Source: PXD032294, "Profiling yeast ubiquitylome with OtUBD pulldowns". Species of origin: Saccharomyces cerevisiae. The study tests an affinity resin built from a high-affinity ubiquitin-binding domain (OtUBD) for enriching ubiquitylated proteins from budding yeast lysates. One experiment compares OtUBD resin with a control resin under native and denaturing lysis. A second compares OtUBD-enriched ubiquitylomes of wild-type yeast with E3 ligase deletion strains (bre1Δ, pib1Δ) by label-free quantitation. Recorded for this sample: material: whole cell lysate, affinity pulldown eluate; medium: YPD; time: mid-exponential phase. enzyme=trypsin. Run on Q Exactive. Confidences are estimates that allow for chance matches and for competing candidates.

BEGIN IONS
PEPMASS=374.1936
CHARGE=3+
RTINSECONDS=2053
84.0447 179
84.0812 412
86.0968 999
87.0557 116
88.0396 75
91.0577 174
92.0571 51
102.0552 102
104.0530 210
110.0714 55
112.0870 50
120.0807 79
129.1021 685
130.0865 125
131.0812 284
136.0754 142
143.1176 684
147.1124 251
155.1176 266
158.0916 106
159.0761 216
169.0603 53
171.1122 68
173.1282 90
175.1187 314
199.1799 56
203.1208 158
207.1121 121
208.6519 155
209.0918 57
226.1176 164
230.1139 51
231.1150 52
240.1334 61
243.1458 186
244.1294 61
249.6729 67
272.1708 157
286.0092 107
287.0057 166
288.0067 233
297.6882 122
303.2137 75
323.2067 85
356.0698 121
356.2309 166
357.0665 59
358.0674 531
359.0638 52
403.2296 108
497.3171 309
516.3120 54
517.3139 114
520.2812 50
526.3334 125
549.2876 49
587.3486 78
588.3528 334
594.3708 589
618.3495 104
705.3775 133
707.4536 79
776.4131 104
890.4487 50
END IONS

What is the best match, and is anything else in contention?
1. VMNASDDKIK [0.99]

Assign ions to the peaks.
K-NH3 immonium (84.0812) | L/I immonium (86.0968) | N immonium (87.0557) | D immonium (88.0396) | M immonium (104.0530) | y1-H2O (129.1021) | y1-NH3 (130.0865) | y1 (147.1124) | a2 (203.1208) | b2 (231.1150) | y5 (618.3495) | y6 (705.3775) | y7 (776.4131) | y8 (890.4487)
Probable co-eluting peptide: GINKIPPKPR (3+), giving b2 (171.1122) | y1 (175.1187) | y2 (272.1708) | y4 (497.3171) | b5 (526.3334) | y5 (594.3708) | y6 (707.4536)